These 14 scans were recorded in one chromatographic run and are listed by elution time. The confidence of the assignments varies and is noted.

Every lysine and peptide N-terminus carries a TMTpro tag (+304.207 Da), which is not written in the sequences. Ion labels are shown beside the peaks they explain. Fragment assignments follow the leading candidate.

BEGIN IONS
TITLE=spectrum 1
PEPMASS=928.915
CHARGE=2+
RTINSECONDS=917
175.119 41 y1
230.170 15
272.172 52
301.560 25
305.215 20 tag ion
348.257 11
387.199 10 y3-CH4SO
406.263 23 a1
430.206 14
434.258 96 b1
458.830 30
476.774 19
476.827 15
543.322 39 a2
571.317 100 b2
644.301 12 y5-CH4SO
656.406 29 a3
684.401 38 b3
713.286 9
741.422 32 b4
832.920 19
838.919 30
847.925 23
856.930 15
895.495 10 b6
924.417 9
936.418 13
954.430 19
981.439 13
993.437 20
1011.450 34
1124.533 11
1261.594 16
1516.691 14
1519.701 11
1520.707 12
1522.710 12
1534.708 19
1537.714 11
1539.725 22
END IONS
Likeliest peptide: EHLGPGSS(ph)QEM(ox)ER (55%) / EHLGPGS(ph)SQEM(ox)ER (45%)
These differ only in where the modification sits.

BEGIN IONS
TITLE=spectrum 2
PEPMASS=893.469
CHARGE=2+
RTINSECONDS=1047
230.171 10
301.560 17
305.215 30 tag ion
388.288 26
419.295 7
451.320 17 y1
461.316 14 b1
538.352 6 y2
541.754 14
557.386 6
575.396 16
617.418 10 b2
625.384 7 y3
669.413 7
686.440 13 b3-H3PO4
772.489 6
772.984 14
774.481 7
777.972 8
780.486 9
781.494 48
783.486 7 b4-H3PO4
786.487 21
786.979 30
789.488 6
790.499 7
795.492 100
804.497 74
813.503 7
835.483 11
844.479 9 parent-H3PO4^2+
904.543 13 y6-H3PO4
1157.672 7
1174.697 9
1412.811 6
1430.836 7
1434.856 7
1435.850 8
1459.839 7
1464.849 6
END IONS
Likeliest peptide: RRS(ph)PS(ph)LSSK (95%) / RRS(ph)PSLS(ph)SK (5%)
These differ only in where the modification sits.

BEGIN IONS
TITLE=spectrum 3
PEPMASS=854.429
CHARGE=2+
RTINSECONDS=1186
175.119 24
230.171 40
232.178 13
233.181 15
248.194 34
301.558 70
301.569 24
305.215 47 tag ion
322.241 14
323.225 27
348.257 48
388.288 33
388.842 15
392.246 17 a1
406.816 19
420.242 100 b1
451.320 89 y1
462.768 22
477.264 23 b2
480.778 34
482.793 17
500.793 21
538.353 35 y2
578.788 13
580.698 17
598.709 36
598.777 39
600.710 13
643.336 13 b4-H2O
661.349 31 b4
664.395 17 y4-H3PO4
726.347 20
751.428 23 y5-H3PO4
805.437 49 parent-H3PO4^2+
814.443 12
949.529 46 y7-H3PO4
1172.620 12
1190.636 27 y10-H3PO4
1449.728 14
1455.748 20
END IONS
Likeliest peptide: DGPSPTSGS(ph)SK (80%) / DGPSPTS(ph)GSSK (15%)
These differ only in where the modification sits.

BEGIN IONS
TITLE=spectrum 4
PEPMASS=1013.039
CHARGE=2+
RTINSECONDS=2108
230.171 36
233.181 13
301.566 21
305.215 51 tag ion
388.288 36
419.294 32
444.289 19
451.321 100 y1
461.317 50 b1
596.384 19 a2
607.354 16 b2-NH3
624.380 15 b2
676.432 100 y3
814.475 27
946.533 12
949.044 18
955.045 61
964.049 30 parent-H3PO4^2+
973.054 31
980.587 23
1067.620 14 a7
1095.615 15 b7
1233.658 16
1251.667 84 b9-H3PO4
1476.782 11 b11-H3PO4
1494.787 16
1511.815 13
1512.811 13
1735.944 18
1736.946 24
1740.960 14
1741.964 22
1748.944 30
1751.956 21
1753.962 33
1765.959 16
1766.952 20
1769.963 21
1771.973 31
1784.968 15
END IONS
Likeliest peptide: RYPSSISSS(ph)PQK (80%) / RYPSSISS(ph)SPQK (5%)
These differ only in where the modification sits.

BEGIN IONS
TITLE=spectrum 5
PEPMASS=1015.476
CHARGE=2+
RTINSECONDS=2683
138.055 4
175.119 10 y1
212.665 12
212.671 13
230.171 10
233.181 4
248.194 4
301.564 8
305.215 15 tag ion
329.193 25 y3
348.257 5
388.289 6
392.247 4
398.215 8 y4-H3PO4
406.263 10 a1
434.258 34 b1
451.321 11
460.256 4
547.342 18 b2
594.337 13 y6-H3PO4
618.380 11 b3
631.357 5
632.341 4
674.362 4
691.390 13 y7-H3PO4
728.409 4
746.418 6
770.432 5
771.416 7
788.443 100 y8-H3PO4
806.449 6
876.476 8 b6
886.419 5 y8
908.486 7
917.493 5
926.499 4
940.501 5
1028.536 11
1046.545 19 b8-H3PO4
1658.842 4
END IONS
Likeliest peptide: ELAGNSST(ph)PPPVS(ph)PGR (80%) / ELAGNSS(ph)TPPPVS(ph)PGR (15%)
These differ only in where the modification sits.

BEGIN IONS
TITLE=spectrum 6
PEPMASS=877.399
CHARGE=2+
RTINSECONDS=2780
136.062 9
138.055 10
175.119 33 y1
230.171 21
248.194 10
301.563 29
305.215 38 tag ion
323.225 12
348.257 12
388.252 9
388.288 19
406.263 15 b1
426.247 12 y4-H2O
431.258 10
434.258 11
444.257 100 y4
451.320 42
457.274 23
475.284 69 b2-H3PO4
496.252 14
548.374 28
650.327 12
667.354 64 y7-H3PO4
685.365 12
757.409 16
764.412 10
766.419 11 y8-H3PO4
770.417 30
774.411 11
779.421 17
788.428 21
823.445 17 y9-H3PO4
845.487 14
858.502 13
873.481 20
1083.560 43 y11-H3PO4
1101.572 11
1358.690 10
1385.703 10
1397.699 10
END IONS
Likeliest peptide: TS(ph)PYGVPGS(ph)PATR (95%)

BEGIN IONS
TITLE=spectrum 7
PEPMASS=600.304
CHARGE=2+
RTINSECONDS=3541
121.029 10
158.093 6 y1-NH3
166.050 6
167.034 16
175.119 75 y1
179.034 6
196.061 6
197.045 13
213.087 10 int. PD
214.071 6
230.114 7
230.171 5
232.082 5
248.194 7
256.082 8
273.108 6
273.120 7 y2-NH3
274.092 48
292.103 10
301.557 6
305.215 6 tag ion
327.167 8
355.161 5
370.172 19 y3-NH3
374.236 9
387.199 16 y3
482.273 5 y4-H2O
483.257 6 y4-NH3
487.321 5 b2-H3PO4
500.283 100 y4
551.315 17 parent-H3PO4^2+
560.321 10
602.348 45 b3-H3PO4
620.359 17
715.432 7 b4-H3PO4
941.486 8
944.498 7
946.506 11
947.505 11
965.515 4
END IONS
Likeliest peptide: S(ph)LDLPDR (99%)

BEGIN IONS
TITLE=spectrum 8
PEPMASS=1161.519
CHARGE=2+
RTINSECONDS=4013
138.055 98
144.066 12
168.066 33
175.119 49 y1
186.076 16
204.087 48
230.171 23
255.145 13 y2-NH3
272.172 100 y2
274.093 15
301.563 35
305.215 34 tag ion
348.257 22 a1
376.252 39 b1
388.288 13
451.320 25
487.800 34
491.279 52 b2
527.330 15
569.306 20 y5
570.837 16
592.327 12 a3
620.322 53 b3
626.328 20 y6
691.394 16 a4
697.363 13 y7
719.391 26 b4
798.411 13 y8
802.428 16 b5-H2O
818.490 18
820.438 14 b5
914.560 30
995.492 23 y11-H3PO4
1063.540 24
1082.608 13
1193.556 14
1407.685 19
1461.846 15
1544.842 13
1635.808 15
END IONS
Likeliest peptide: ADEVTLS(ph)EAGS(ph)TAGPAEPR (85%) / ADEVT(ph)LSEAGS(ph)TAGPAEPR (5%) / ADEVTLS(ph)EAGST(ph)AGPAEPR (5%)
These differ only in where the modification sits.

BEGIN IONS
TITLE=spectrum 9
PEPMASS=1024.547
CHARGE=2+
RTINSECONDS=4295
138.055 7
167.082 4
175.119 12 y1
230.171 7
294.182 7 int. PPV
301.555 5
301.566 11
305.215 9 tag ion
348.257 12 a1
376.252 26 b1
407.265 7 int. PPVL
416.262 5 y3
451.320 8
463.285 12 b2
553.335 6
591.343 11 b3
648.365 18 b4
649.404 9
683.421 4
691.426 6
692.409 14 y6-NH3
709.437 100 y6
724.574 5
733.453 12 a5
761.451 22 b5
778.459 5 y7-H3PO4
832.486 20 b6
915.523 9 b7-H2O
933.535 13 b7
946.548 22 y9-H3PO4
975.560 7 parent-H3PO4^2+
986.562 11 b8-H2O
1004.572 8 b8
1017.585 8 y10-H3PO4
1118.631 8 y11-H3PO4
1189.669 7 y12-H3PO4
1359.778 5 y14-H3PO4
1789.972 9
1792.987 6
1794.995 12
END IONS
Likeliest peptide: ASQGLATAPAS(ph)PPVLQR (99%)

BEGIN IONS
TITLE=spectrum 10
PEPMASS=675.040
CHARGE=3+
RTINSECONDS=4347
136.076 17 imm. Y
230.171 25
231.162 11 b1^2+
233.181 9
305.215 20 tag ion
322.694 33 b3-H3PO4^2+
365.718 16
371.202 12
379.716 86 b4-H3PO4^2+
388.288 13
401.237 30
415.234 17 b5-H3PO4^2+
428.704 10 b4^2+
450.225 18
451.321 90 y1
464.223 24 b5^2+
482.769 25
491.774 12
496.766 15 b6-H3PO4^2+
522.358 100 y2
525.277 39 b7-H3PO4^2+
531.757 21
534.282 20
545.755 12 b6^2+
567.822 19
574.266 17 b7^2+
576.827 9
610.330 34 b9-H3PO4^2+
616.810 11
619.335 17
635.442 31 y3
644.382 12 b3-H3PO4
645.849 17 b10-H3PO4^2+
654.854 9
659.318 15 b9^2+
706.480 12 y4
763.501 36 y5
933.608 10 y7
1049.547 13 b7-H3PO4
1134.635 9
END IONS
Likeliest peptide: RNS(ph)NAYGIGALAK (99%)

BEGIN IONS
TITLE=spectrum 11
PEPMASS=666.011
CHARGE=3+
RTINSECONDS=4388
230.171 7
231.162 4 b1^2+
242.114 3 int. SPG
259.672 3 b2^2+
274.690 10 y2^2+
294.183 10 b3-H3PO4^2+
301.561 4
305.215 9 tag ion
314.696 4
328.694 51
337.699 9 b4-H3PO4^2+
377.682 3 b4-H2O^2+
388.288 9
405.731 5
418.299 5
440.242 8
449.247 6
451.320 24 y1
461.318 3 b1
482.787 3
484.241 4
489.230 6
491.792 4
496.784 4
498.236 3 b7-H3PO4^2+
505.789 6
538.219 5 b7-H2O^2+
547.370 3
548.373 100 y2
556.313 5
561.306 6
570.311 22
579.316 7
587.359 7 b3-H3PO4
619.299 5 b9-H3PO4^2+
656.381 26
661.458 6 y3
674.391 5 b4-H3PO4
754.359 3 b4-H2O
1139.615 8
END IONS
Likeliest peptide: RGS(ph)SPGS(ph)LEIPK (75%) / RGSS(ph)PGS(ph)LEIPK (15%) / RGS(ph)S(ph)PGSLEIPK (10%)
These differ only in where the modification sits.

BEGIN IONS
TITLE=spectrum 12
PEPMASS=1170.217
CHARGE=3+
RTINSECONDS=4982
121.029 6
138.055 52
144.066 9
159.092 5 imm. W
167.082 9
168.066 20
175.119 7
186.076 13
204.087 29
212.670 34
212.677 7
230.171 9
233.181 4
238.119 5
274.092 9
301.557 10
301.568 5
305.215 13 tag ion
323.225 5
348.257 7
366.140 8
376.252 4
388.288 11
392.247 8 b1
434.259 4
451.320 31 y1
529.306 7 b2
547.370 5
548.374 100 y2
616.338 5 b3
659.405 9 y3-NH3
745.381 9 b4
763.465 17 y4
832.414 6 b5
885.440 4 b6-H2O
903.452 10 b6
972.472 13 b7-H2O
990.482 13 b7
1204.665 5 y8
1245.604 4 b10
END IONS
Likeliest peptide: SHSESASPSALSSS(ph)PNNLS(ph)PTGWSQPK (40%) / SHSESASPSALS(ph)SSPNNLS(ph)PTGWSQPK (10%) / SHSESASPSALS(ph)SS(ph)PNNLSPTGWSQPK (10%) / SHSESASPSALSS(ph)SPNNLS(ph)PTGWSQPK (10%) / other (30%)
These differ only in where the modification sits.

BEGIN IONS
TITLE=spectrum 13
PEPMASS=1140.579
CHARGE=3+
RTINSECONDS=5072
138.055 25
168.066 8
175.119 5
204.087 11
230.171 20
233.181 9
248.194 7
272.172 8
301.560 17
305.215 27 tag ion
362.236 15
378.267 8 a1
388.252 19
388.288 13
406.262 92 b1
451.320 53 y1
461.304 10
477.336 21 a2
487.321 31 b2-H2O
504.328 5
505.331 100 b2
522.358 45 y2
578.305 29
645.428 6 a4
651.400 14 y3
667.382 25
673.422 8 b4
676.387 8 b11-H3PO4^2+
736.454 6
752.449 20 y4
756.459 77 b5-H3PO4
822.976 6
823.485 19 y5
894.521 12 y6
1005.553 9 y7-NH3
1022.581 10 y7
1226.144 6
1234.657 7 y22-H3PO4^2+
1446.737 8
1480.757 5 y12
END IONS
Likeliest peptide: TVPAT(ph)PPRTGSPLT(ph)VATGNDQAATEAK (60%) / TVPAT(ph)PPRTGS(ph)PLTVATGNDQAATEAK (20%) / TVPAT(ph)PPRTGSPLTVAT(ph)GNDQAATEAK (10%)
These differ only in where the modification sits.

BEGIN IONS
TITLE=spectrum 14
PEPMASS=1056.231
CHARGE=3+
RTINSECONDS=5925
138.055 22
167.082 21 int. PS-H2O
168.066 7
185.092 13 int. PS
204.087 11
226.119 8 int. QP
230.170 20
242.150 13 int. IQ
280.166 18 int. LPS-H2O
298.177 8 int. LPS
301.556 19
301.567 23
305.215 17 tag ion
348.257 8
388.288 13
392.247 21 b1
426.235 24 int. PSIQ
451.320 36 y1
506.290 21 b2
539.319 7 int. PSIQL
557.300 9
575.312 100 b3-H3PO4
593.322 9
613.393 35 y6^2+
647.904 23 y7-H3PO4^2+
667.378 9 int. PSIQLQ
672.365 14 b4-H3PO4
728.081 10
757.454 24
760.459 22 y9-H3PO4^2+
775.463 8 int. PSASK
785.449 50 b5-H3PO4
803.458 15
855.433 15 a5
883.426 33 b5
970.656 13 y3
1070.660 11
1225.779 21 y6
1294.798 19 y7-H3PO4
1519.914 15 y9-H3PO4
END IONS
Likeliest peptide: SNS(ph)PLPSIQLQPQS(ph)PSASKK (90%) / SNSPLPS(ph)IQLQPQS(ph)PSASKK (10%)
These differ only in where the modification sits.

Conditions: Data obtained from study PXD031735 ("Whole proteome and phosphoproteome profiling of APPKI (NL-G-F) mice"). The sample was obtained from Mus musculus. Brains lysed, digested, labeled with 16 TMT tags and pooled; basic pH RP fractionation, 95% phosphopeptide enrichment and 5% whole proteome; nano-LC 2.5 h (proteome) or 4 h (phospho) gradient on Q Exactive HF. Recorded for this sample: material: brain. Proteins were proteolysed with trypsin. Acquisition: HCD on Q Exactive HF.